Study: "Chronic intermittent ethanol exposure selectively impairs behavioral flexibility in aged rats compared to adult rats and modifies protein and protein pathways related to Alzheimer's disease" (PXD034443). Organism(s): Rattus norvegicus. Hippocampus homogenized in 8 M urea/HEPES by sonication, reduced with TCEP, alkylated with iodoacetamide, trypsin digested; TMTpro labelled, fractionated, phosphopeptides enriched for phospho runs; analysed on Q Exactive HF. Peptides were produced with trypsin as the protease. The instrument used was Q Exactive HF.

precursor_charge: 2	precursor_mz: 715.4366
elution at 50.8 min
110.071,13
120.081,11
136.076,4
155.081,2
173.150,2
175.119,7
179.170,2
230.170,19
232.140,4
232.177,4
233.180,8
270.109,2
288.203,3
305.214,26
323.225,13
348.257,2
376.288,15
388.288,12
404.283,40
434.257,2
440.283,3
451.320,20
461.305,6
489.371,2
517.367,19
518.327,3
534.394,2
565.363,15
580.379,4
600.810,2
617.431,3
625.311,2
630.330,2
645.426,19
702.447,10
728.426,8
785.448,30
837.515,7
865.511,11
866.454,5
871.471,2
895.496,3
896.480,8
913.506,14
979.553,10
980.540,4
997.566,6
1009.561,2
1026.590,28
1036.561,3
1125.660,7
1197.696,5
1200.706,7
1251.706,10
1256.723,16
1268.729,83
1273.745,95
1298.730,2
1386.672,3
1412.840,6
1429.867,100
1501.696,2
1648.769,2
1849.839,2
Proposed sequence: (+304.21)-VLQGYNK(+304.21) - 99%
PTMs: a TMTpro tag on the N-terminus and a TMTpro tag on K7
Calculated monoisotopic mass: 1428.8586 Da
Error: +0.0 ppm
Matched intensity: 50%
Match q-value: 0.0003
Source protein: Golgi-associated PDZ and coiled-coil motif-containing protein (Gopc, A0A8I5ZTW6)
Position in protein: 418-424
Taxon: Rattus norvegicus
Neutral mass: 1428.859 Da
Residues the ladder does not order: none
What each peak is: 1429.867 -> prec | 404.283 -> b1 | 785.448 -> y4 | 1026.590 -> y6 | 305.214 -> intact tag | 451.320 -> y1 | 517.367 -> b2 | 645.426 -> b3 | 376.288 -> a1 | 565.363 -> y2 | 913.506 -> y5 | 865.511 -> b5 | 702.447 -> b4 | 979.553 -> b6 | 896.480 -> y5-NH3 | 728.426 -> y3 | 837.515 -> a5 | 136.076 -> immonium Y | 617.431 -> a3 | 489.371 -> a2 | 1009.561 -> y6-NH3